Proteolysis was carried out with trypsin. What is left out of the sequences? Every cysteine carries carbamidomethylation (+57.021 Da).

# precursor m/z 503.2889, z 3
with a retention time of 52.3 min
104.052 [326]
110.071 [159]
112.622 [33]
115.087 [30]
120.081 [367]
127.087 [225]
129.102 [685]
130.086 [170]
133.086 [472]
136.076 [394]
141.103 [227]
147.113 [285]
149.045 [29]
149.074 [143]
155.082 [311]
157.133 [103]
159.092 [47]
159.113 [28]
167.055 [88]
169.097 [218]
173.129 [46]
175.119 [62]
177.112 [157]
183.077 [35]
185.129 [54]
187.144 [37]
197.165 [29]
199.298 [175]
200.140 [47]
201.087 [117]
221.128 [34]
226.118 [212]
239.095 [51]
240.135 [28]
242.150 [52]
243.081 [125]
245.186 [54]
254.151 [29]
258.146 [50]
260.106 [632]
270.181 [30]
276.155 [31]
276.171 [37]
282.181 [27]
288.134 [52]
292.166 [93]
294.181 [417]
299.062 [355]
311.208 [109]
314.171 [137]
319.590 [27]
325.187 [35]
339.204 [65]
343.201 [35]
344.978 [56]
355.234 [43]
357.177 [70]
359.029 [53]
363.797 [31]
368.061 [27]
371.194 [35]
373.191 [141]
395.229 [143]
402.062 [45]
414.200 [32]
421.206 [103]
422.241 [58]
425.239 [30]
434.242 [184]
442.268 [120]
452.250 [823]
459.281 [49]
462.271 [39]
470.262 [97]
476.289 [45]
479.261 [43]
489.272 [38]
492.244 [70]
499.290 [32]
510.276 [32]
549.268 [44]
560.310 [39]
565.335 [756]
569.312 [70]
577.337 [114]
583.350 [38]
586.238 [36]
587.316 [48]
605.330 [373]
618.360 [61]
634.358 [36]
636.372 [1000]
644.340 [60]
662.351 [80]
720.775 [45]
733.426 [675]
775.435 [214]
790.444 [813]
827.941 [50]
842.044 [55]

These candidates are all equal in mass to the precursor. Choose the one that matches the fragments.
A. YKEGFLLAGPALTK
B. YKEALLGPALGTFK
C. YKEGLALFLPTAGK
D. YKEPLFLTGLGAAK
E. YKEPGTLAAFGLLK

Candidate B.

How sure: 99%
Fragment assignments: imm(F) (120.081), internal GP-CO (127.087), y1-H2O (129.102), y1-NH3 (130.086), imm(Y) (136.076), internal PA-CO (141.103), y1 (147.113), internal GP (155.082), internal AL-CO (157.133), internal PA (169.097), internal EA-H2O (183.077), internal AL (185.129), internal EA (201.087), internal GPA (226.118), internal KE-H2O (240.135), internal ALG (242.150), internal KE (258.146), y2-H2O (276.171), internal PAL (282.181), b2 (292.166), y2 (294.181), internal EAL (314.171), internal LGPA (339.204), internal ALLG (355.234), y3 (395.229), b3 (421.206), y4-H2O (434.242), internal KEAL (442.268), y4 (452.250), b4 (492.244), y5 (565.335), a5 (577.337), b5-H2O (587.316), b5 (605.330), y6-H2O (618.360), y6 (636.372), y7 (733.426), b7 (775.435), y8 (790.444)